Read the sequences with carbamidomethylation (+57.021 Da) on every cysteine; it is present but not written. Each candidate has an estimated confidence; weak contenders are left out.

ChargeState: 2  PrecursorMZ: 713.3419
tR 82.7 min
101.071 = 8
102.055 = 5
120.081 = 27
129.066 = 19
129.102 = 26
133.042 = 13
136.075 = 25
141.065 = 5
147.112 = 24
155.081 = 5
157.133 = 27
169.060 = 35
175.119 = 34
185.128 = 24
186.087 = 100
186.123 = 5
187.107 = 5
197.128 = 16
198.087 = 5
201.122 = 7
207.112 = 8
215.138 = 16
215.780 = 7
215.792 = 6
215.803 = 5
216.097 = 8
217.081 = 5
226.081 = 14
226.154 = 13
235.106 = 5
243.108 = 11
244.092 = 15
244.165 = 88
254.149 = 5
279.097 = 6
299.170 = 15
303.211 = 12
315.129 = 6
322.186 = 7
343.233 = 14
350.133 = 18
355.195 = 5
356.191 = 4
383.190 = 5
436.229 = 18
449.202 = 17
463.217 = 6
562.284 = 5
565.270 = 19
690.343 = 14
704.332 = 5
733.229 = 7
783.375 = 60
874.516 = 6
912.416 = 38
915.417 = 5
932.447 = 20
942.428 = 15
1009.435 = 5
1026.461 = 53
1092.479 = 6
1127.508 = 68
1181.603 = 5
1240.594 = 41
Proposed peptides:
1) GQITNEAFENFR | near certain
Mods: none | Chemical formula: C62H92N18O21 | Calculated monoisotopic mass: 1424.6684 Da | Matched intensity: 55% | Bond coverage: 9 of 11 | Order not shown by the fragments: G1-Q2, A7-F8
Annotation: 101.071 is imm. Q; 102.055 is imm. E; 120.081 is imm. F; 169.060 is b2-17; 175.119 is y1; 186.087 is b2; 197.128 is int. IT-18; 198.087 is int. TN-18; 215.138 is int. IT; 216.097 is int. TN; 226.081 is int. NE-18; 244.092 is int. NE; 299.170 is b3; 315.129 is int. NEA; 322.186 is y2; 383.190 is b4-17; 436.229 is y3; 565.270 is y4; 704.332 is prec-18^2; 783.375 is y6; 912.416 is y7; 1009.435 is y8-17; 1026.461 is y8; 1127.508 is y9; 1240.594 is y10

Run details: The digestion used trypsin. The spectra were recorded on Q Exactive HF.